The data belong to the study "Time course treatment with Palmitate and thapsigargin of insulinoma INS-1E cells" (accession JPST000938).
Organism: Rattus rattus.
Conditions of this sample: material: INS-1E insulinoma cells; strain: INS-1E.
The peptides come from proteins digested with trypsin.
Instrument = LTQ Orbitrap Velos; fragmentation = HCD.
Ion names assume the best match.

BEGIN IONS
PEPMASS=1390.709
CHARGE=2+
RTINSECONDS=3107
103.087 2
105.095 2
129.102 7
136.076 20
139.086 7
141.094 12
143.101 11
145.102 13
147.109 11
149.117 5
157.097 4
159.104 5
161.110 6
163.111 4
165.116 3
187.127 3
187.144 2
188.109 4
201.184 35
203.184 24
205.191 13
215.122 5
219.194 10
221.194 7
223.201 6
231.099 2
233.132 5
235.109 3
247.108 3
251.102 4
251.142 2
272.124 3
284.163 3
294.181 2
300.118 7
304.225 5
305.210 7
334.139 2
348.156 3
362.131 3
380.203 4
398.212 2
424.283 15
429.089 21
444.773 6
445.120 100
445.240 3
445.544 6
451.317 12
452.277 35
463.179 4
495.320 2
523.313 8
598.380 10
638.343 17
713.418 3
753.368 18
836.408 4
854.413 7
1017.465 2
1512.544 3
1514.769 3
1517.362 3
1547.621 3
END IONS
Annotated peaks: 451.317 [y1]; 598.380 [y2]; 713.418 [y3]; 452.277 [b1]; 523.313 [b2]; 638.343 [b3]; 753.368 [b4]; 854.413 [b5]; 1017.465 [b6]; 836.408 [b5-H2O]; 424.283 [a1]; 495.320 [a2]; 272.124 [internal-GVD]; 136.076 [Y immonium]; 305.210 [tag ion]
Interpretation: (itraq8)-FADDTYTESYISTIGVDFK(itraq8) - 99%
Modified residues: an iTRAQ 8-plex tag on the N-terminus and an iTRAQ 8-plex tag on K19
Bonds covered: 9 of 18
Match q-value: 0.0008
Observed mass: 2779.403 Da
Order not shown by the fragments: T7-V16